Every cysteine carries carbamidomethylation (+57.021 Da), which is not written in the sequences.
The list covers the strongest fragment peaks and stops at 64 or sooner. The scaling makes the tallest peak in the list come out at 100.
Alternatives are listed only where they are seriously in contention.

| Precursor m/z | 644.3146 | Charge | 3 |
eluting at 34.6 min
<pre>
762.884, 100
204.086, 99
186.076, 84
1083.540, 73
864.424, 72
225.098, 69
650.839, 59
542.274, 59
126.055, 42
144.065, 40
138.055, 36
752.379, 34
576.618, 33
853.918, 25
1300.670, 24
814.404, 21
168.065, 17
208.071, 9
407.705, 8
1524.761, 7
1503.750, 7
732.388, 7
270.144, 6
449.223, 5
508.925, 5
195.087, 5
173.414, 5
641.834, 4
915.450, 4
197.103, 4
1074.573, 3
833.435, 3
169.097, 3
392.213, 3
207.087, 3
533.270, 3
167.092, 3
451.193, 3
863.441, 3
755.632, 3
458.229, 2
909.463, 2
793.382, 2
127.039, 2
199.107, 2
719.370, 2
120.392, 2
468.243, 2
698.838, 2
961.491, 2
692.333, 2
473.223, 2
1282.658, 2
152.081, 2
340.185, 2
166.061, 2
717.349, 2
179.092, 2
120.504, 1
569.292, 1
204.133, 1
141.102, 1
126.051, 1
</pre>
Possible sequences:
- SHPELQTPKDSTGK plus O-linked sugar of composition HexNAc2 (+406.159 Da), site not determined: 90%
Precursor neutral mass: 1929.922 Da
Fragment annotation: 204.13 [y2] | 392.21 [y4] | 732.39 [y7] | 833.44 [y8] | 961.49 [y9] | 1074.57 [y10] | 1300.67 [y12] | 650.84 [y12^2+] | 719.37 [y13^2+] | 225.10 [b2] | 451.19 [b4] | 692.33 [b6] | 793.38 [b7] | 1282.66 [y12-H2O] | 641.83 [y12-H2O^2+] | 207.09 [b2-H2O] | 197.10 [a2] | 138.06 [HexNAc fragment] | 144.07 [HexNAc fragment] | 168.07 [HexNAc-2H2O] | 186.08 [HexNAc-H2O] | 204.09 [HexNAc] | 508.93 [Y0^3+] | 576.62 [Y1^3+] | 762.88 [Y0^2+] | 864.42 [Y1^2+] | 1524.76 [Y0] | 199.11 [internal TP] | 340.19 [internal PEL] | 468.24 [internal PELQ] | 569.29 [internal PELQT]

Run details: Sample from Homo sapiens. Serum digested with trypsin after RapiGest, reduction and alkylation; C18 cleanup; neuraminidase desialylation; Jacalin lectin weak affinity chromatography for T/Tn glycopeptides; high-pH fractionation; Orbitrap Fusion HCD DDA. Experimental condition: material: cells; extract: tryptic digest, VVA lectin enrichment (Tn glycopeptides). The digest was prepared with trypsin. The spectra come from Orbitrap Fusion, and fragmentation was by HCD.